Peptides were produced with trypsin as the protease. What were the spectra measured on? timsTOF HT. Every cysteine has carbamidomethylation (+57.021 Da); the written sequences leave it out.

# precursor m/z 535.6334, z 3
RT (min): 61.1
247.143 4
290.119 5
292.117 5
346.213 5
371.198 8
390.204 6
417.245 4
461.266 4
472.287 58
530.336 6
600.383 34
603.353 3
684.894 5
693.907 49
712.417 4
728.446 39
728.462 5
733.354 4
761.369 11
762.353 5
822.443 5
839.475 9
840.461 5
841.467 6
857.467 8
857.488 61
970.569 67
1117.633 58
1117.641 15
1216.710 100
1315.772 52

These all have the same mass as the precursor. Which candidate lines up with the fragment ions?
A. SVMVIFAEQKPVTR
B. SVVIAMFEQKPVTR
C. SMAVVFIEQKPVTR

Answer: C
A count of matched b and y ions gives 4 for A, 4 for B and 10 for C.

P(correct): 0.99
Peaks accounted for:
- internal VF, 247.143
- b3, 290.119
- internal VVF, 346.213
- internal FIE, 390.204
- y4, 472.287
- y5, 600.383
- y12-H2O^2, 684.894
- y12^2, 693.907
- y6, 728.446
- y7-H2O, 839.475
- y7-NH3, 840.461
- y7, 857.488
- y8, 970.569
- y9, 1117.633
- y10, 1216.710
- y11, 1315.772